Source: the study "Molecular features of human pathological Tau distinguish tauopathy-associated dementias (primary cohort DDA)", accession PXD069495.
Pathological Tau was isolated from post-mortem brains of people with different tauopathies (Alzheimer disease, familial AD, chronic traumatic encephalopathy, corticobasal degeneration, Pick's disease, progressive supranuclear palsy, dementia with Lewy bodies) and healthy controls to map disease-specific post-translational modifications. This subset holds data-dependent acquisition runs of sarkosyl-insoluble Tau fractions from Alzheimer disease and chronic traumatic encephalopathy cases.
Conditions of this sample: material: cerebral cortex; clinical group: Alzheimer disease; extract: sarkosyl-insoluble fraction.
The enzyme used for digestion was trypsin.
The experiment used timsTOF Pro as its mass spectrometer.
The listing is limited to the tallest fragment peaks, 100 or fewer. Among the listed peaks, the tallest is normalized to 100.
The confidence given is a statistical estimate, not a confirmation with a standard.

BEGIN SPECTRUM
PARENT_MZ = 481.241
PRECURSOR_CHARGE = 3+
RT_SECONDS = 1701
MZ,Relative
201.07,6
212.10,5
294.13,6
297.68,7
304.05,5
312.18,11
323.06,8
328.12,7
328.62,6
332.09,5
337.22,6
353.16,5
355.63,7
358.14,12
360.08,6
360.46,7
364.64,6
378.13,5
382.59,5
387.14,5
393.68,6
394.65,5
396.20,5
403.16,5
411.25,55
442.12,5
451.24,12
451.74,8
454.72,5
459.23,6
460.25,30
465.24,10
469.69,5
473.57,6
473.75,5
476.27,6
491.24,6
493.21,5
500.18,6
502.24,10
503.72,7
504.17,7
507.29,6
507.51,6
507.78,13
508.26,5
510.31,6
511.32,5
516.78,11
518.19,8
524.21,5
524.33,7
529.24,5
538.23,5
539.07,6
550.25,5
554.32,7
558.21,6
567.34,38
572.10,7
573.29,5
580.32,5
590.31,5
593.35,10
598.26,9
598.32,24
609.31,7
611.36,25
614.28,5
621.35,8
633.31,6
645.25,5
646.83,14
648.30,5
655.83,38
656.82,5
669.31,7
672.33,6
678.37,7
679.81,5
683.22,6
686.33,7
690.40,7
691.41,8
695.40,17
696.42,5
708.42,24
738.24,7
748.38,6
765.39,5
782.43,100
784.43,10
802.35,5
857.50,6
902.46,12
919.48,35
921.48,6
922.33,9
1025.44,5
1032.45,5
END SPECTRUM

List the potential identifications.
MDYLHSQGVVHR (99%)

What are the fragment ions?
{"y2+": 312.18, "int(HSQ)": 353.16, "y3+": 411.25, "y8-H2O++": 451.24, "y8-NH3++": 451.74, "y8++": 460.25, "y9-H2O++": 507.78, "y4+": 510.31, "y9++": 516.78, "int(DYLH)": 529.24, "y5+": 567.34, "y10++": 598.32, "y11-H2O++": 646.83, "y11++": 655.83, "y6-NH3+": 678.37, "y6+": 695.40, "y7-NH3+": 765.39, "y7+": 782.43, "y8-NH3+": 902.46, "y8+": 919.48}

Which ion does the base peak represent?
m/z 782.43 represents y7+, namely the last 7 residues (SQGVVHR), charge 1+.

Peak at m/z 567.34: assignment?
The m/z 567.34 peak is y5+, meaning the last 5 residues (GVVHR), charge 1+.